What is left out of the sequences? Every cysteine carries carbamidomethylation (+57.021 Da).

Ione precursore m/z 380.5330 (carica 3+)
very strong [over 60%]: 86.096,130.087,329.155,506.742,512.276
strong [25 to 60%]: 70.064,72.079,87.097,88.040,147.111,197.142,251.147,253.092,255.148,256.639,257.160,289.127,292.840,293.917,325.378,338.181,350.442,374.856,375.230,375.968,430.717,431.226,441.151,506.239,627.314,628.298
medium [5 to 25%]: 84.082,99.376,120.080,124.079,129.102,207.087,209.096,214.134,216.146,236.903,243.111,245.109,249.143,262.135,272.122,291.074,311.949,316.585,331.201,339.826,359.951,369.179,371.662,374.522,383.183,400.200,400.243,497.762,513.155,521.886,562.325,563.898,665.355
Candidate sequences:
1. RGDALDHLDK - high
Modified residues: none | Formula: C47H78N16O17 | Error: +3.6 ppm | Explained intensity: 37% | Bonds covered: 8 of 9 | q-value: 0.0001 | Protein: Acetate--CoA ligase (acs, I3R9Q5) | Measured neutral mass: 1138.577 Da | Residues the ladder does not order: R1-G2
Peaks accounted for: 86.096: Imm-L/I | 129.102: y1-H2O | 130.087: y1-NH3 | 147.111: y1 | 214.134: b2 | 245.109: y2-NH3 | 256.639: y4^2 | 262.135: y2 | 329.155: b3 | 374.522: parent-H2O^3 | 374.856: parent-NH3^3 | 375.230: y3 | 383.183: b7^2 | 400.200: b4 | 430.717: b8-H2O^2 | 512.276: y4 | 627.314: y5 | 628.298: b6

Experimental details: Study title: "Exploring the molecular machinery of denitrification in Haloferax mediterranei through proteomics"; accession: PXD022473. The sample material stems from Haloferax mediterranei ATCC 33500. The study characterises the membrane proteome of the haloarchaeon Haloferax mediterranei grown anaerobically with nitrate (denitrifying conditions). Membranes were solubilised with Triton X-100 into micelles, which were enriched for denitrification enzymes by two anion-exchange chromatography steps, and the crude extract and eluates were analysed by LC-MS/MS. Sample conditions: strain: R-4 (ATCC 33500); material: membrane fraction (detergent micelles); genotype: wild type; treatment: anaerobic with 50 mM nitrate (denitrifying); time: 6 days anaerobic incubation; medium: 20% salt water with 0.5% yeast extract; extract: Triton X-100 solubilised membrane proteins; method: reversed-phase peptide LC, positive ESI QTOF, Auto MS/MS. The proteins underwent trypsin digestion. Fragmentation mode: CID.